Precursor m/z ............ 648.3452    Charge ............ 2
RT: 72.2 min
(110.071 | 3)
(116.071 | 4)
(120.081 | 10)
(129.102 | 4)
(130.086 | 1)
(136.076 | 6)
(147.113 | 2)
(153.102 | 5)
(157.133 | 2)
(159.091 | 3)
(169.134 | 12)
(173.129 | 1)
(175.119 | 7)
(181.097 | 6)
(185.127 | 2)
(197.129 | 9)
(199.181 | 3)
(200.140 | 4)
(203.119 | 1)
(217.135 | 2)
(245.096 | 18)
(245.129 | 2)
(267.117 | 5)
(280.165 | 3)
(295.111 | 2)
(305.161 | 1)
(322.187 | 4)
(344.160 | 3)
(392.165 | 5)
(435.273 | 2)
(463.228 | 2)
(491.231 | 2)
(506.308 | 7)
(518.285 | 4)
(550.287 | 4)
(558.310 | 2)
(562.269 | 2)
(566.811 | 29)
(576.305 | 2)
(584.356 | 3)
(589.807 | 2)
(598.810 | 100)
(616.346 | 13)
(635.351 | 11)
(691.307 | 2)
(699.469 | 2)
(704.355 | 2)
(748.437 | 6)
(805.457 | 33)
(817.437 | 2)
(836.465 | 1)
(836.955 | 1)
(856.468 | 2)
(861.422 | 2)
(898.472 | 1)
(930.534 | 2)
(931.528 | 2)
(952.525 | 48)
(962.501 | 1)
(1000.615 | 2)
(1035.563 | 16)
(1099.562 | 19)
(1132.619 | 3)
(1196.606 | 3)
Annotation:
* 175.119 = y_1
* 322.187 = y_2
* 435.273 = y_3
* 506.308 = y_4
* 635.351 = y_5
* 748.437 = y_6
* 805.457 = y_7
* 952.525 = y_8
* 1099.562 = y_9
* 550.287 = y_9^2
* 1196.606 = y_10
* 598.810 = y_10^2
* 197.129 = b_2
* 344.160 = b_3
* 491.231 = b_4
* 861.422 = b_8
* 305.161 = y_2-NH3
* 1035.563 = y_9-CH4SO
* 518.285 = y_9-CH4SO^2
* 1132.619 = y_10-CH4SO
* 566.811 = y_10-CH4SO^2
* 589.807 = y_10-H2O^2
* 280.165 = b_3-CH4SO
* 169.134 = a_2
* 616.346 = parent-CH4SO^2
* 157.133 = AI-CO internal
* 185.127 = AI internal
* 245.096 = PM(ox) internal
* 267.117 = M(ox)F-CO internal
* 295.111 = M(ox)F internal
* 392.165 = PM(ox)F internal
* 562.269 = PM(ox)FGL internal
* 120.081 = imm. F
Peptide: VPM(ox)FGLEAIFR
Conf.: near certain, 99%
Molecular formula: C61H94N14O15S | Calculated monoisotopic mass: 1294.6744 Da | Precursor mass error: +1.1 ppm | Matched intensity: 83% | Bonds covered: 10 of 10 | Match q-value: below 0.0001 | Neutral mass: 1294.676 Da | Residues whose order the peaks leave open: none

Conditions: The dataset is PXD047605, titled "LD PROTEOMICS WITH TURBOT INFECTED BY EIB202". Species: Scophthalmus maximus. The proteins underwent trypsin digestion. These are HCD spectra acquired on Q Exactive HF.